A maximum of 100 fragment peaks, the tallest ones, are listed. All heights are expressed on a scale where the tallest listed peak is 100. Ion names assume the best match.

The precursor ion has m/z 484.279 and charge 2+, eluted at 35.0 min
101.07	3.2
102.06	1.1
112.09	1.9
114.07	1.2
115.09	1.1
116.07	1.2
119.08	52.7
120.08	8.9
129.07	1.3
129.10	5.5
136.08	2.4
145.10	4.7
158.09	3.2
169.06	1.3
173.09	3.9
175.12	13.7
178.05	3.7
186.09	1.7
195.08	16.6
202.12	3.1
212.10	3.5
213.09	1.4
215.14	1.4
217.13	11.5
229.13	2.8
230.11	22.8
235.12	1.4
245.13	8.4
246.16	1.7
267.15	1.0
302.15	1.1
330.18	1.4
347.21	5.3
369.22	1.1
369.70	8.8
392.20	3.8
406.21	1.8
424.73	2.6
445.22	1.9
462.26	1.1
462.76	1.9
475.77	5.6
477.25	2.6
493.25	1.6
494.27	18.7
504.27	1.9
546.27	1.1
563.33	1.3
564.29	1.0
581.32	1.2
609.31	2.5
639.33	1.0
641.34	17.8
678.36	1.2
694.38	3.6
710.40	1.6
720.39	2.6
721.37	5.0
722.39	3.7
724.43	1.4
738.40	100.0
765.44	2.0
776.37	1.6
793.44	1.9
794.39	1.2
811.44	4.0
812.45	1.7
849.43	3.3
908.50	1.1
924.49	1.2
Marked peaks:
175.12 → y1
246.16 → y2
563.33 → y5
710.40 → y6
811.44 → y7
609.31 → b5
722.39 → b6
793.44 → b7
158.09 → y1-NH3
229.13 → y2-NH3
445.22 → b4-NH3
581.32 → a5
765.44 → a7
475.77 → precursor-NH3^2
112.09 → imm(R-NH3)
120.08 → imm(F)
Peptide matches:
#1 RTFGFLAR [highly likely, 90%]
Calculated monoisotopic mass: 966.5399 Da
Intensity explained: 14%
Backbone bonds with an ion: 6 of 7
Protein: Large ribosomal subunit protein bL34m (YDR115W, Q04598)
Neutral mass: 966.543 Da

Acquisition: Sample from Saccharomyces cerevisiae. Recorded for this sample: material: mitochondria; genotype: fmp40 deletion; method: Orbitrap Exploris 480, DDA positive mode. Enzyme: trypsin. Method used for fragmentation: HCD.